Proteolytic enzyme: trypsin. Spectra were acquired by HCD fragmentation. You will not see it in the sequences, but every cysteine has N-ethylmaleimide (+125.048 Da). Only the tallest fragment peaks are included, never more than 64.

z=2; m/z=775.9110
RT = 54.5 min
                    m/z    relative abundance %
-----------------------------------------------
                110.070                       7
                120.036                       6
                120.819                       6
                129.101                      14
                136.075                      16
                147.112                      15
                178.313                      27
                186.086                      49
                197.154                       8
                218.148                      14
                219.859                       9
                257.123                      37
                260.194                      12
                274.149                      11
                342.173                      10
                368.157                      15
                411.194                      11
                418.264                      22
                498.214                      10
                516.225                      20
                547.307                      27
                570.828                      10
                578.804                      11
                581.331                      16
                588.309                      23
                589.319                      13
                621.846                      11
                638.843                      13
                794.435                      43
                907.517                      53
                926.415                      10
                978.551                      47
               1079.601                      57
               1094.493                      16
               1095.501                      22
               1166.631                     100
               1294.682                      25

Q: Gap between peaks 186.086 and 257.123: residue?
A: The distance between the peaks is 71.037, which fits the residue mass of alanine (A), 71.037.

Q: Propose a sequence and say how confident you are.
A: ANAQSTAINVYSIAK (prob. 99%)

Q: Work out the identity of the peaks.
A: [(147.11, "y1"), (218.15, "y2"), (418.26, "y4"), (794.44, "y7"), (907.52, "y8"), (978.55, "y9"), (1079.60, "y10"), (1166.63, "y11"), (1294.68, "y12"), (186.09, "b2"), (257.12, "b3"), (129.10, "y1-H2O"), (638.84, "y12-H2O 2+"), (368.16, "b4-NH3"), (136.08, "imm(Y)")]

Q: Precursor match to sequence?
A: m/z (calc) = 775.9123; error = -1.7 ppm.

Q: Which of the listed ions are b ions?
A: b2 and b3.

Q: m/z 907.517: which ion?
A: Peak at m/z 907.517, assigned y8: the last 8 residues (INVYSIAK), charge 1+.

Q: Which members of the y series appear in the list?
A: y1, y2, y4, y7, y8, y9, y10, y11 and y12.